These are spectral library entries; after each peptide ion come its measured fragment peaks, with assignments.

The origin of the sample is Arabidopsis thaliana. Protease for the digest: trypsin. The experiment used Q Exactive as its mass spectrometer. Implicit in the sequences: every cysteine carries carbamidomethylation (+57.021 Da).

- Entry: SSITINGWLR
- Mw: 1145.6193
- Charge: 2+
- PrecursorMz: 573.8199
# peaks
- 371.201|14
- 531.301|16 "y4"
- 628.316|4 "y5-NH3"
- 645.346|53 "y5"
- 741.411|2 "y6-NH3"
- 758.433|45 "y6"
- 767.368|3
- 815.460|3
- 842.454|5 "y7-NH3"
- 859.481|100 "y7"
- 882.386|6
- 972.564|16 "y8"
END
Certainty: 99%